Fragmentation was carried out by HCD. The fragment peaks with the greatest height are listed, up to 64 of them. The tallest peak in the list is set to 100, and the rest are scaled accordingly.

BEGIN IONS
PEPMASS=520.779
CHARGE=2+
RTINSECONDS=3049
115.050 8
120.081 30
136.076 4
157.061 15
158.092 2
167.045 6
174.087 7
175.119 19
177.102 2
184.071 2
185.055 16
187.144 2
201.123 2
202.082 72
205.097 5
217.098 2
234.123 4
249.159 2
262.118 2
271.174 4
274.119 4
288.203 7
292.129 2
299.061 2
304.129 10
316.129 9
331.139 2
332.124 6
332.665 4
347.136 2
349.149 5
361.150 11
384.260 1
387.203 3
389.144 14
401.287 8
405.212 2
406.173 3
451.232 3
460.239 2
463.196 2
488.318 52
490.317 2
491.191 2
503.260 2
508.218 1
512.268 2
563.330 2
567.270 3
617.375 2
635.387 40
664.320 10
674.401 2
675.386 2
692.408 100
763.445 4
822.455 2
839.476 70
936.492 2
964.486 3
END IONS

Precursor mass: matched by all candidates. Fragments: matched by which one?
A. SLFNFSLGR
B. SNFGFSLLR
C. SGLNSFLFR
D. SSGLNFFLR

Candidate B.

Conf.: near certain
Labelled peaks: 692.408 is y(6); 202.082 is b(2); 839.476 is y(7); 488.318 is y(4); 635.387 is y(5); 120.081 is Imm-F; 175.119 is y(1); 185.055 is b(2)-17; 389.144 is b(4)-17; 401.287 is y(3); 174.087 is a(2); 288.203 is y(2); 332.124 is b(3)-17; 349.149 is b(3); 205.097 is int(FG); 234.123 is int(NF-28); 271.174 is y(2)-17; 274.119 is int(GFS-18); 406.173 is b(4); 331.139 is b(3)-18; 936.492 is y(8)-17; 184.071 is b(2)-18; 177.102 is int(FG-28); 675.386 is y(6)-17; 262.118 is int(NF); 292.129 is int(GFS); 158.092 is y(1)-17; 674.401 is y(6)-18; 822.455 is y(7)-17; 201.123 is int(SL); 512.268 is parent-17^2+; 405.212 is int(GFSL); 617.375 is y(5)-18; 384.260 is y(3)-17